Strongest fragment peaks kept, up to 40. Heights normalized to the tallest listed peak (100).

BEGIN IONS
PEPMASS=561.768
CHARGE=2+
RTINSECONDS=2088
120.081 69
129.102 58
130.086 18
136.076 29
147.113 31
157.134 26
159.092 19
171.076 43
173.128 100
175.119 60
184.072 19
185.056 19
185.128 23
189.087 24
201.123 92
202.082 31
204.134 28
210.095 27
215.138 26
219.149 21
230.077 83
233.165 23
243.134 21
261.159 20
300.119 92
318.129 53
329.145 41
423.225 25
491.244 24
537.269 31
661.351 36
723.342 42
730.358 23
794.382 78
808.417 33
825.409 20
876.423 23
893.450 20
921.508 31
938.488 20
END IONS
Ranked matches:
* NDVAWNFEK | near certain
Calculated monoisotopic mass: 1121.5142 Da; Matched intensity: 38%; Cleavages seen: 6 of 8; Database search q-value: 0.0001; Measured neutral mass: 1121.521 Da; Order not fixed by the main ion series: N1-D2, F7-E8
Peak annotations:
120.081: immonium F
129.102: y1-H2O
130.086: y1-NH3
147.113: y1
159.092: immonium W
202.082: a2
230.077: b2
329.145: b3
423.225: y3
537.269: y4
723.342: y5
794.382: y6
876.423: y7-NH3
893.450: y7

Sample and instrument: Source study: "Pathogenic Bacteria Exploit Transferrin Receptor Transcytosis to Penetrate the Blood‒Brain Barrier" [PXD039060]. Species sampled: Homo sapiens. Sample conditions: strain: HBMEC (human brain microvascular endothelial cells). Digestion was done with trypsin. Instrument: Q Exactive HF; fragmentation: HCD.